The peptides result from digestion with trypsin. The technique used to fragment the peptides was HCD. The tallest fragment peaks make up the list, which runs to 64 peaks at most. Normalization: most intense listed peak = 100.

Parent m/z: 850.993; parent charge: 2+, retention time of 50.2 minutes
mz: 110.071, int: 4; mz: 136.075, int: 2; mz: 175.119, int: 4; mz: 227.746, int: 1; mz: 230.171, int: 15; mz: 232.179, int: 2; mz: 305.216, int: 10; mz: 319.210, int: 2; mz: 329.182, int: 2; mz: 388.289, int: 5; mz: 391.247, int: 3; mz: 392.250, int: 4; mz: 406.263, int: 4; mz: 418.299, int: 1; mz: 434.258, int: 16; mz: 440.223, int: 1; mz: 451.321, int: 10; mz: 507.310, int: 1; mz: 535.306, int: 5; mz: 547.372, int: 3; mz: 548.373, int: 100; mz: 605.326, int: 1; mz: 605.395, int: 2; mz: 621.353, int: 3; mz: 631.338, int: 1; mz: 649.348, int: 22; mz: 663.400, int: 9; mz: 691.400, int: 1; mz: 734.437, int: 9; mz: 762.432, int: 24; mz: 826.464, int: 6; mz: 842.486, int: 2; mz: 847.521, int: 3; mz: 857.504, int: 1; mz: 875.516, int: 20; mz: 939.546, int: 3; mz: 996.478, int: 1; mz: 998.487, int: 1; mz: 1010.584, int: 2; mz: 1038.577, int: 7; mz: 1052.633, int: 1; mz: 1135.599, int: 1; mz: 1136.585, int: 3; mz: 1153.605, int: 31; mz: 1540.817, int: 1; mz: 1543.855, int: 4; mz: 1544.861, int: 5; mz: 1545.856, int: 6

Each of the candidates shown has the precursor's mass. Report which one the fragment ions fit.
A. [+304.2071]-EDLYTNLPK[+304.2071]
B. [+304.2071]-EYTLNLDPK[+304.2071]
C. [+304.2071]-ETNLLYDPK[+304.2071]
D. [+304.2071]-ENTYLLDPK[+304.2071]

The peptide is [+304.2071]-ETNLLYDPK[+304.2071] (C). Totals of matched b and y ions: 4 for A, 6 for B, 13 for C and 8 for D.

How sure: very high, 99%
Peak identities: 136.075: Imm-Y | 305.216: tag ion | 329.182: internal TNL | 406.263: a1 | 434.258: b1 | 451.321: y1 | 507.310: a2 | 535.306: b2 | 548.373: y2 | 621.353: a3 | 631.338: b3-18 | 649.348: b3 | 663.400: y3 | 734.437: a4 | 762.432: b4 | 826.464: y4 | 847.521: a5 | 857.504: b5-18 | 875.516: b5 | 939.546: y5 | 1010.584: a6 | 1038.577: b6 | 1052.633: y6 | 1135.599: b7-18 | 1136.585: b7-17 | 1153.605: b7